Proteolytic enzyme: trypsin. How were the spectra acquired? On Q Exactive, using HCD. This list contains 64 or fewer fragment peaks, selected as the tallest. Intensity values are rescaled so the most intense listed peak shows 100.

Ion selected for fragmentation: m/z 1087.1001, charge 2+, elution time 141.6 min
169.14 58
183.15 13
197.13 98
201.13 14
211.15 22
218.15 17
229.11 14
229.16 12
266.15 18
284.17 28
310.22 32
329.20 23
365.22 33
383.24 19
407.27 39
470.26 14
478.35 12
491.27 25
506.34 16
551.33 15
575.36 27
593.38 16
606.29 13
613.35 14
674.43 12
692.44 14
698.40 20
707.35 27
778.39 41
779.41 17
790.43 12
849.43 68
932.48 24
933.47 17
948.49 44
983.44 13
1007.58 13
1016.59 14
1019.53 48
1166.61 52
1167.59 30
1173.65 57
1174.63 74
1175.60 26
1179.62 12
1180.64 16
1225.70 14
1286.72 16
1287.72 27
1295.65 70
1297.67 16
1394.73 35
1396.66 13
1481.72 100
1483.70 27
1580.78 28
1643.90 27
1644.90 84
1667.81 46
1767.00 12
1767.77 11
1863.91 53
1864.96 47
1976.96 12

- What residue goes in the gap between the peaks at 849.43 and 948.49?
  Peak-to-peak difference 99.06; matches valine (V), residue mass 99.07.

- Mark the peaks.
  1481.72 -> y14 | 197.13 -> b2 | 1295.65 -> y12 | 849.43 -> y8 | 169.14 -> a2 | 1166.61 -> y11 | 1019.53 -> y10 | 948.49 -> y9 | 778.39 -> y7 | 407.27 -> b4 | 1394.73 -> y13 | 310.22 -> b3 | 575.36 -> b6-H2O | 707.35 -> y6 | 491.27 -> y4 | 932.48 -> y18²⁺ | 211.15 -> int(PL) | 383.24 -> int(PVSV) | 218.15 -> y2 | 506.34 -> b5 | 593.38 -> b6 | 470.26 -> int(PVSVS) | 692.44 -> b7 | 201.13 -> y2-NH3 | 1225.70 -> b12 | 606.29 -> y5 | 183.15 -> int(PL-CO) | 1007.58 -> b10 | 674.43 -> b7-H2O | 478.35 -> a5

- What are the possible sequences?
  - VPLPVSVSVEFAVAATDC[Carbamidomethyl]IAK (0.99)